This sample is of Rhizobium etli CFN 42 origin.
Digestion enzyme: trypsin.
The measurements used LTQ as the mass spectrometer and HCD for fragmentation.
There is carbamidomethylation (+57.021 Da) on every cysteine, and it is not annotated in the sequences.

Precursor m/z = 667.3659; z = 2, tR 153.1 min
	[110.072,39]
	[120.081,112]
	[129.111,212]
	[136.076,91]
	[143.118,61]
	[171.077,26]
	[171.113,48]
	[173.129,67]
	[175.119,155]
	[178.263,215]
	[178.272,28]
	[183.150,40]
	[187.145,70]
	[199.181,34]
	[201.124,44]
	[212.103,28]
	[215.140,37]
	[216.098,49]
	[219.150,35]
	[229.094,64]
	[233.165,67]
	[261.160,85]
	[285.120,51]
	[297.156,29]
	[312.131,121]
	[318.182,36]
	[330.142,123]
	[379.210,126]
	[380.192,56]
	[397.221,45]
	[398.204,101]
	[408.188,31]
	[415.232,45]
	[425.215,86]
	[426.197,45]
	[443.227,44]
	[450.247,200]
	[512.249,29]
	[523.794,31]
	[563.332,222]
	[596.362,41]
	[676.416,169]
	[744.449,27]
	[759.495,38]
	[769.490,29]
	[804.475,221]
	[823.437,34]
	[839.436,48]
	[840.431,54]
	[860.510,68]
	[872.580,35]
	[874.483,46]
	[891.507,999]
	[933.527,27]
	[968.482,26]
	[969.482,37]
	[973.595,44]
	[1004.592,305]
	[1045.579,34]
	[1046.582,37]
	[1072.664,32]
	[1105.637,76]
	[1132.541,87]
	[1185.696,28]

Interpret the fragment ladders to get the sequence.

A precursor at m/z 667.3659 with charge 2+ means a neutral mass of 1332.717 Da.

We read the y series from the C-terminus, starting from water plus a proton (19.018):
y1 175.119: +156.101 = R
y3 379.210: +204.091 = a gap, perhaps F + G
y4 450.247: +71.037 = A
y5 563.332: +113.085 = L/I
y6 676.416: +113.084 = L/I
y7 804.475: +128.059 = Q
y8 891.507: +87.032 = S
y9 1004.592: +113.085 = L/I
y10 1105.637: +101.045 = T
Remaining mass between the last y ion and MH+: 228.09 = a gap, perhaps M + P, or N + N

b ladder, read from the N-terminal end, beginning with a proton (1.007):
b ion 229.094: +228.087 = a gap, perhaps M + P, or N + N
b ion 330.142: +101.048 = T
b ion 443.227: +113.085 = L/I

Reading, N- to C-terminus: [228.087 Da]TLSQLLA[204.091 Da]R (unresolved stretches are given as masses). I and L are not distinguished.

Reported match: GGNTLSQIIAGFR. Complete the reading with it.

The gap of 228.087 is GGN, calculated 228.086.
The gap of 204.091 is GF, calculated 204.090.
The peptide's calculated mass is 1332.715 Da.

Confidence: secure
Peak identities: immonium F at 120.08, int(LS-CO) at 173.13, y1+ at 175.12, int(TL-CO) at 187.15, int(LS) at 201.12, int(TL) at 215.14, int(NT) at 216.10, b3+ at 229.09, b4-H2O+ at 312.13, b4+ at 330.14, y3+ at 379.21, a5+ at 415.23, b5-H2O+ at 425.22, b5-NH3+ at 426.20, b5+ at 443.23, y4+ at 450.25, b6-H2O+ at 512.25, y5+ at 563.33, y6+ at 676.42, y7+ at 804.48, y8-NH3+ at 874.48, y8+ at 891.51, y9+ at 1004.59, y10+ at 1105.64